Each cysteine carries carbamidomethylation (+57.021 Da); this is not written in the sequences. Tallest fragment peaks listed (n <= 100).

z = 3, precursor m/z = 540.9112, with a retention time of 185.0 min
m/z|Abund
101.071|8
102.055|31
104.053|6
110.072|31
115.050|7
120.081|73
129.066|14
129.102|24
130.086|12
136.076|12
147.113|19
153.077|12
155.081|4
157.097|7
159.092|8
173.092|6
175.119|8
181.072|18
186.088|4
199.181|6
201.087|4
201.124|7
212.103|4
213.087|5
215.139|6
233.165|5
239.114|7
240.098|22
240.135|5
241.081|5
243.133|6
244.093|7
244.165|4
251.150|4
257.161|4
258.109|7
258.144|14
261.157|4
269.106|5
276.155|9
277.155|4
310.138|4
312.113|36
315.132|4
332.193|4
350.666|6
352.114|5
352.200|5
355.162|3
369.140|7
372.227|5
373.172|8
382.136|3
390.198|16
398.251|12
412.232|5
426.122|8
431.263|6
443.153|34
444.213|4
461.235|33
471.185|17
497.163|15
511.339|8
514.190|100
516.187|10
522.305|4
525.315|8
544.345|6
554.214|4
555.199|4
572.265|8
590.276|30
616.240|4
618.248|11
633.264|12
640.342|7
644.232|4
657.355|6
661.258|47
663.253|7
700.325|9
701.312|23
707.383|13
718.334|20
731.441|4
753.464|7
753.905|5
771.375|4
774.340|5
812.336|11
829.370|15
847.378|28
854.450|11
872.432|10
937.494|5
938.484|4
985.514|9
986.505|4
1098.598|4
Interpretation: (carb)-HMMAFIEQEANEK
Confidence: 0.99
Alternative assignments: none in contention
PTMs: carbamylation on the N-terminus | Formula: C68H105N19O23S2 | Mass error: +2.8 ppm | Bonds covered: 12 of 12 | Residues the ladder does not order: none
Peak identities: 101.071: Q immonium, 102.055: E immonium, 104.053: M immonium, 110.072: H immonium, 120.081: F immonium, 129.102: y1-H2O, 130.086: y1-NH3, 147.113: y1, 153.077: a1, 173.092: internal EA-CO, 181.072: b1, 186.088: internal AN, 201.087: internal EA, 215.139: internal IE-CO, 240.098: internal EQ-H2O, 243.133: internal IE, 244.093: internal NE, 258.109: internal EQ, 258.144: y2-H2O, 276.155: y2, 312.113: b2, 315.132: internal EAN, 350.666: y6-H2O^2, 373.172: y3-NH3, 390.198: y3, 443.153: b3, 444.213: y4-NH3, 461.235: y4, 514.190: b4, 572.265: y5-H2O, 590.276: y5, 633.264: a5, 661.258: b5, 700.325: y6-H2O, 701.312: y6-NH3, 718.334: y6, 774.340: b6, 829.370: y7-H2O, 847.378: y7

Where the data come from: Sample organism: Homo sapiens. Conditions of this sample: material: cell line; strain: SNU119. Enzyme used for proteolysis: trypsin. Ions fragmented via HCD.